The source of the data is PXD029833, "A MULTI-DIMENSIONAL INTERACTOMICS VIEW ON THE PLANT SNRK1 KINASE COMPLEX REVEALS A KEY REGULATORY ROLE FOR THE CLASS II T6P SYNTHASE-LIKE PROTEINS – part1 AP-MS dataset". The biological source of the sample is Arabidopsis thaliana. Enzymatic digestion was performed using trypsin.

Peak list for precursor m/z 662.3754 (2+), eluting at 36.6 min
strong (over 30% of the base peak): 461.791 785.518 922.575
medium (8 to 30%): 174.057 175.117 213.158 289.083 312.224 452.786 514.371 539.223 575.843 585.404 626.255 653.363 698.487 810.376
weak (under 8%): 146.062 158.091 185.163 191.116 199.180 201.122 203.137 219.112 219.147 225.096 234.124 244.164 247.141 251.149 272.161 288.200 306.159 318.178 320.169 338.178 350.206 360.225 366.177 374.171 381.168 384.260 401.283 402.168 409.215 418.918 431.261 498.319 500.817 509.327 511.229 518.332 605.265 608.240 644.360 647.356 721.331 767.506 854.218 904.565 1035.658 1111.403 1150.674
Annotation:
  175.12 y1
  288.20 y2
  401.28 y3
  514.37 y4
  585.40 y5
  698.49 y6
  785.52 y7
  922.58 y8
  461.79 y8++
  1035.66 y9
  518.33 y9++
  1150.67 y10
  575.84 y10++
  174.06 b1
  289.08 b2
  402.17 b3
  539.22 b4
  626.26 b5
  810.38 b7
  158.09 y1-NH3
  384.26 y3-NH3
  767.51 y7-H2O
  904.57 y8-H2O
  452.79 y8-H2O++
  509.33 y9-H2O++
  608.24 b5-H2O
  721.33 b6-H2O
  146.06 a1
  374.17 a3
  511.23 a4
  653.36 precursor-H2O++
  201.12 int SL
  225.10 int HS
  251.15 int LH
  320.17 int LHS-H2O
  338.18 int LHS
  409.22 int HSLA
Rank 1: (ac)-MDLHSLALILR - firm, 99%
Calculated mass: 1322.7380 Da; Residues the ladder does not order: none